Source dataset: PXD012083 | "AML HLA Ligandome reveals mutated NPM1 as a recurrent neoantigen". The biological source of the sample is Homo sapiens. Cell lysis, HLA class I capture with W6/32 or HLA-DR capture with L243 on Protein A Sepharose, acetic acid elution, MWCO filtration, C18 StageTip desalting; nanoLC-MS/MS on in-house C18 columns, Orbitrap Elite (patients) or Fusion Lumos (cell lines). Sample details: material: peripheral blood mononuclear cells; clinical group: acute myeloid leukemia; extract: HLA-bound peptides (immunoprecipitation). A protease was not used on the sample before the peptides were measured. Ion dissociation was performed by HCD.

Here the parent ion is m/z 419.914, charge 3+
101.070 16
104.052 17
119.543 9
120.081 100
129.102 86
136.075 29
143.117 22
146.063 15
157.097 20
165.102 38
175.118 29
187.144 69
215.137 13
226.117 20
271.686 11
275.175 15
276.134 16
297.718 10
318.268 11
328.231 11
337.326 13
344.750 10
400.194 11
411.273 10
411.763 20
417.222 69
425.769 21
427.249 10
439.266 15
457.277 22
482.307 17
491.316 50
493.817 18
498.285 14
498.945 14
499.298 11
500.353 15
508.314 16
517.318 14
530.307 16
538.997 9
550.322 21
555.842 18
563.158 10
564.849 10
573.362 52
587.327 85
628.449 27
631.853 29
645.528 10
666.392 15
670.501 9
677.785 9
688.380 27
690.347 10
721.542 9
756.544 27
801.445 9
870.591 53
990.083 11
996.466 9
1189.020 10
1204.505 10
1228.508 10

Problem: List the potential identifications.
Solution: TLKNLTGLNQR (very strong)

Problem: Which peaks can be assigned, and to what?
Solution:
| m/z | ion |
|---|---|
| 175.118 | y1 |
| 417.222 | y3 |
| 530.307 | y4 |
| 587.327 | y5 |
| 688.380 | y6 |
| 801.445 | y7 |
| 215.137 | b2 |
| 457.277 | b4 |
| 400.194 | y3-NH3 |
| 439.266 | b4-H2O |
| 187.144 | a2 |
| 101.070 | Imm-Q |